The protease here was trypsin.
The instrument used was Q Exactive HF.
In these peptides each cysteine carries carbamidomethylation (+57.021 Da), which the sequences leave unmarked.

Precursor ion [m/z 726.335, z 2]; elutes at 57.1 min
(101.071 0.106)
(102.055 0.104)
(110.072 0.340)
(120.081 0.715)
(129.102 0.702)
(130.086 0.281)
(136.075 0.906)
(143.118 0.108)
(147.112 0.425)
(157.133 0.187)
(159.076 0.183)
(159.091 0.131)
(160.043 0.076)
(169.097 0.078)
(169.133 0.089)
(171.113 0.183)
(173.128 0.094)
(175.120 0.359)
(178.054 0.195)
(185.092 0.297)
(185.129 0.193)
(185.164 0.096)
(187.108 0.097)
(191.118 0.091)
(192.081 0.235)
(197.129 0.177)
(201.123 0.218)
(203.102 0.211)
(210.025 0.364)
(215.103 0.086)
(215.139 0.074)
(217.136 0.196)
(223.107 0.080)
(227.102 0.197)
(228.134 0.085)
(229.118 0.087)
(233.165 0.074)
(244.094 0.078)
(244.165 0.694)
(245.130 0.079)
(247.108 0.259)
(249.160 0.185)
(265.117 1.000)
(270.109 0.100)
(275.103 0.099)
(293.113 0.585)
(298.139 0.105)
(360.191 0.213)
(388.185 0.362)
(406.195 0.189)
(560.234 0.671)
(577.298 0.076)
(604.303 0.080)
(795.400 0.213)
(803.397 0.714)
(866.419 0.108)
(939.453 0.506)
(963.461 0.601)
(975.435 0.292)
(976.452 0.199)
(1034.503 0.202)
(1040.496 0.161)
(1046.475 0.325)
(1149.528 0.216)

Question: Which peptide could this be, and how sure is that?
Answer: EYLAGDPEAFDPK, very strong, 99%

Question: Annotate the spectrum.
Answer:
| m/z | ion |
|---|---|
| 102.06 | a1 |
| 120.08 | immonium F |
| 129.10 | y1-H2O |
| 130.09 | y1-NH3 |
| 136.08 | immonium Y |
| 147.11 | y1 |
| 157.13 | LA-CO internal |
| 185.13 | LA internal |
| 227.10 | PE internal |
| 244.09 | AGD internal |
| 244.17 | y2 |
| 265.12 | a2 |
| 270.11 | GDP internal |
| 275.10 | b2-H2O |
| 293.11 | b2 |
| 298.14 | PEA internal |
| 388.19 | b3-H2O |
| 406.20 | b3 |
| 560.23 | PEAFD internal |
| 577.30 | y5 |
| 803.40 | y7 |
| 975.44 | y9 |
| 1046.48 | y10 |

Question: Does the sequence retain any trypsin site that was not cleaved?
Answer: Zero.